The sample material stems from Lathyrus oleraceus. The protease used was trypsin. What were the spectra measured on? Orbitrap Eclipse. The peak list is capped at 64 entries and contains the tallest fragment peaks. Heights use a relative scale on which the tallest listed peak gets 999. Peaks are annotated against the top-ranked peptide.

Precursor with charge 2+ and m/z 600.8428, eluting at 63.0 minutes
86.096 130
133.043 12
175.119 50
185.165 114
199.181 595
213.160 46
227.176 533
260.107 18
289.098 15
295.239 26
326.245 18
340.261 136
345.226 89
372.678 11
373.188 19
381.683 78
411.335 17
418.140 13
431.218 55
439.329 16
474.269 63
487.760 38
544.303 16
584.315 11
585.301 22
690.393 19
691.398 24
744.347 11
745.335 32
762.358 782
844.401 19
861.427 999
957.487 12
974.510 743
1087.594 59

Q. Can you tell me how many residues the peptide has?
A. Its length is 10 residues.

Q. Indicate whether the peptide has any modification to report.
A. Yes, it bears carbamidomethylation on C5.

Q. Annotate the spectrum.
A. 175.119: y1 +R; 345.226: y3 +GL; 474.269: y4 +E; 762.358: y6 +C[+57.0215]Q; 381.683: y6^2+; 861.427: y7 +V; 431.218: y7^2+; 974.510: y8 +I; 487.760: y8^2+; 1087.594: y9 +L; 544.303: y9^2+; 227.176: b2 +LL; 340.261: b3 +I; 439.329: b4 +V; 584.315: y5-18; 585.301: y5-17; 744.347: y6-18; 745.335: y6-17; 372.678: y6-18^2+; 844.401: y7-17; 957.487: y8-17; 199.181: a2; 411.335: a4; 185.165: internal IV-28; 213.160: internal IV; 260.107: internal VC[+57.0215]; 289.098: internal C[+57.0215]Q; 326.245: internal LIV; 418.140: internal C[+57.0215]QE; 86.096: immonium L/I; 133.043: immonium C(cam)

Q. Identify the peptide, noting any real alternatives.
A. LLIVC[+57.0215]QEGLR
Confidence: very high

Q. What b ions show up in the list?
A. b2, b3 and b4.

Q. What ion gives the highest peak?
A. The identity of the m/z 861.427 peak is y7: the last 7 residues (VCQEGLR), charge 1+.

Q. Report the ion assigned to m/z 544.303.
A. It is y9^2+ at m/z 544.303: the last 9 residues (LIVCQEGLR), charge 2+.